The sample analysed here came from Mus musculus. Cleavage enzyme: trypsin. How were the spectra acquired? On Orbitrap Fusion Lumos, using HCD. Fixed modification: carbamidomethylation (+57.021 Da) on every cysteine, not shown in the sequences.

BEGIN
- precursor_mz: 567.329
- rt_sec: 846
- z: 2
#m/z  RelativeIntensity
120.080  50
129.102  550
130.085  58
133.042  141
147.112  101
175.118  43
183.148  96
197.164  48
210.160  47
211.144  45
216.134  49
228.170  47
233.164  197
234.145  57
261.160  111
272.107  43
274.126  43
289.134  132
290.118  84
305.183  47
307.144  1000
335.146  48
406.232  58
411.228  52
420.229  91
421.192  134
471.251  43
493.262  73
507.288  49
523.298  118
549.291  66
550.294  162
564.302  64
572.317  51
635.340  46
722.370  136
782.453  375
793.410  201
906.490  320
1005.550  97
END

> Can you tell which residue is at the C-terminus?
Lysine, written K.

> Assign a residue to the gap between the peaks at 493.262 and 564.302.
A gap of 71.040 fits alanine (A), residue mass 71.037.

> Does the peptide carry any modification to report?
Negative.

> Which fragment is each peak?
147.112: y1 +K
234.145: y2 +S
305.183: y3 +A
406.232: y4 +T
493.262: y5 +S
564.302: y6 +A
635.340: y7 +A
722.370: y8 +S
793.410: y9 +A
906.490: y10 +L
1005.550: y11 +V
228.170: b2 +KV
129.102: y1-H2O
130.085: y1-NH3
216.134: y2-H2O
210.160: b2-H2O
211.144: b2-NH3

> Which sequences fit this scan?
KVLASAASTASK
Assignment confidence: 0.99
Could also be: none close